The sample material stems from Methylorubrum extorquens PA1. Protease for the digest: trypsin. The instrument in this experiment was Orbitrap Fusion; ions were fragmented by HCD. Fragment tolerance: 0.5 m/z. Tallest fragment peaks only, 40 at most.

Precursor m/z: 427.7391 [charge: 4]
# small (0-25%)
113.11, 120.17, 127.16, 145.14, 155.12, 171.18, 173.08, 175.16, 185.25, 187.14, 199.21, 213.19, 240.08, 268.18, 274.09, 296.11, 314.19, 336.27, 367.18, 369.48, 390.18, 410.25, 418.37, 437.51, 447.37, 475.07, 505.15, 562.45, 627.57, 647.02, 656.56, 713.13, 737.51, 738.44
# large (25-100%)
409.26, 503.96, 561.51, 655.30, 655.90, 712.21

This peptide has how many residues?
16 residues in total.

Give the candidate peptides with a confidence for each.
ATLLGMDLRPHLGTGR (99%)

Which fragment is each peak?
175.16 is y1 | 390.18 is y4 | 737.51 is y7 | 447.37 is y8++ | 503.96 is y9++ | 336.27 is y9+++ | 561.51 is y10++ | 418.37 is y11+++ | 655.30 is y12++ | 437.51 is y12+++ | 712.21 is y13++ | 475.07 is y13+++ | 173.08 is b2 | 155.12 is b2-H2O | 268.18 is b3-H2O | 145.14 is a2 | 738.44 is y7 isotope